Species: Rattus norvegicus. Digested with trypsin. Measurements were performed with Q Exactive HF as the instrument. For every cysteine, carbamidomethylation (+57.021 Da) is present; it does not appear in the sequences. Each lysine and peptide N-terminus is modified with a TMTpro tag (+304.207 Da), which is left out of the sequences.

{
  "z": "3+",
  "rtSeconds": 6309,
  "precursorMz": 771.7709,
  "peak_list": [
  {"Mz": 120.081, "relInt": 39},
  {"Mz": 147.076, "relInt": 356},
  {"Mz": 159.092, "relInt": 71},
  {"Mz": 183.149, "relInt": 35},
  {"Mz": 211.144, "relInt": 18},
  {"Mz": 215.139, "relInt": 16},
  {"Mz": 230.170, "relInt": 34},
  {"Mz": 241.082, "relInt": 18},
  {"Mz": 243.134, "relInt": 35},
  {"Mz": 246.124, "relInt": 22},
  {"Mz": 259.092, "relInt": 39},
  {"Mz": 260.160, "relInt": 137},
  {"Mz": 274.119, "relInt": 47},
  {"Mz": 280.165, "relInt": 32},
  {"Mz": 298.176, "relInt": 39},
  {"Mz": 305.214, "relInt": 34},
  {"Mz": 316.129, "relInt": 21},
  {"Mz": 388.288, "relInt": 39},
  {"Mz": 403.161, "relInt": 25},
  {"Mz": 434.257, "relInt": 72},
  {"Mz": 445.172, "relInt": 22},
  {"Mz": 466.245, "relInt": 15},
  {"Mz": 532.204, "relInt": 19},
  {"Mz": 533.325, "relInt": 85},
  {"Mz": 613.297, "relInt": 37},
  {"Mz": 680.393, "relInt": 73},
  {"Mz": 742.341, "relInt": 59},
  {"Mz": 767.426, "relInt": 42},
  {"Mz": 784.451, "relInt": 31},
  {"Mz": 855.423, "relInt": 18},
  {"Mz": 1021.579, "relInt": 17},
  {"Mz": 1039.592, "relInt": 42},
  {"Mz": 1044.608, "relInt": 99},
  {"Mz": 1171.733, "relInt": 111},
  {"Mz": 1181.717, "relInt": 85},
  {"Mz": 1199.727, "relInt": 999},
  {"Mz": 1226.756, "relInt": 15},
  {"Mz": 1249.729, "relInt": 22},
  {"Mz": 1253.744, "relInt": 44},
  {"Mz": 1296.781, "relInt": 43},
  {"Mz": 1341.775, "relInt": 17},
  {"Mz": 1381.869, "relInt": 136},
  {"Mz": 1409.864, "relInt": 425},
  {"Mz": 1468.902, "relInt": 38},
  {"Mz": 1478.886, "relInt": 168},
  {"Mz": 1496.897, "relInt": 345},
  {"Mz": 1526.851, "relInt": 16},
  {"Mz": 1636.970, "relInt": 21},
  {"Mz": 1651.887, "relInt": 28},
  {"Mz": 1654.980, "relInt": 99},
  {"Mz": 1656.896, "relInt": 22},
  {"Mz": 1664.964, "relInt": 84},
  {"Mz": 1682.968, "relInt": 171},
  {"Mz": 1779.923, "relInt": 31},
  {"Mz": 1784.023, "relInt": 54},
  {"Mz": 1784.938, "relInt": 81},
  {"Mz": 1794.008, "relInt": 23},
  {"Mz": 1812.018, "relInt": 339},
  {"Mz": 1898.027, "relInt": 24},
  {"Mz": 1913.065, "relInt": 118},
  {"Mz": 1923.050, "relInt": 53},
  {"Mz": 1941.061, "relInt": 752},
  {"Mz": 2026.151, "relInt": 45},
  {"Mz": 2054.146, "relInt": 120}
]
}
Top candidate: EVFSKPISWEELLQ
Est. probability: 99%
Modified residues: only the fixed ones
Explained intensity: 90%
Bond coverage: 13 of 13
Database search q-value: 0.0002
Precursor neutral mass: 2312.291 Da
Peak annotations: 1199.727 -> b5, 1941.061 -> b11, 1409.864 -> b7, 147.076 -> y1, 1496.897 -> b8, 1812.018 -> b10, 1682.968 -> b9, 1478.886 -> b8-H2O, 260.160 -> y2, 1381.869 -> a7, 2054.146 -> b12, 1913.065 -> a11, 1171.733 -> a5, 1654.980 -> a9, 1181.717 -> b5-H2O, 533.325 -> b2, 1664.964 -> b9-H2O, 680.393 -> b3, 434.257 -> b1, 159.092 -> W immonium, 742.341 -> internal PISWEE, 1784.023 -> a10, 1923.050 -> b11-H2O, 274.119 -> internal SW, 2026.151 -> a12, 1296.781 -> b6, 767.426 -> b4, 298.176 -> internal PIS, 120.081 -> F immonium, 259.092 -> internal EE, 1468.902 -> a8, 613.297 -> internal PISWE, 183.149 -> internal PI-CO, 243.134 -> y2-NH3, 305.214 -> cleaved tag, 280.165 -> internal PIS-H2O, 403.161 -> internal SWE, 1794.008 -> b10-H2O, 445.172 -> internal WEE, 246.124 -> internal SW-CO, 316.129 -> internal WE, 532.204 -> internal SWEE, 241.082 -> internal EE-H2O, 211.144 -> internal PI